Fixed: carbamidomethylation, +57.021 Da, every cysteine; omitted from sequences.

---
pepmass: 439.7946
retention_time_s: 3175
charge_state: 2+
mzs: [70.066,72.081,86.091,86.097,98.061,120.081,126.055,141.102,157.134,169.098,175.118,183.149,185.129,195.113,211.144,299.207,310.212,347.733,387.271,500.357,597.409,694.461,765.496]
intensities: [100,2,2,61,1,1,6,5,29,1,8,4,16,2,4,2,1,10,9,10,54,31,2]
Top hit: IAPPLVIR
ID confidence: high, 99%
Theoretical neutral mass: 877.5749 Da
Mass error: -0.3 ppm
Matched intensity: 97%
Bond coverage: 6 of 7
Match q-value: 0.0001
Protein: ornithine aminotransferase (rocD, A0AAJ5VAC7)
Protein positions: 377-384
Fragment matches:
- 70.066: immonium P
- 72.081: immonium V
- 86.097: immonium L/I
- 141.102: AP-CO internal
- 157.134: a2
- 169.098: AP internal
- 175.118: y1
- 183.149: PL-CO internal
- 185.129: b2
- 195.113: PP internal
- 211.144: PL internal
- 299.207: y5++
- 310.212: PLV internal
- 347.733: y6++
- 387.271: y3
- 500.357: y4
- 597.409: y5
- 694.461: y6
- 765.496: y7

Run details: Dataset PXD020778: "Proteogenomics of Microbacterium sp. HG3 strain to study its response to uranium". Taxonomy: Microbacterium sp. Sample conditions: strain: HG3. Protease for the digest: trypsin. Instrument | Q Exactive HF.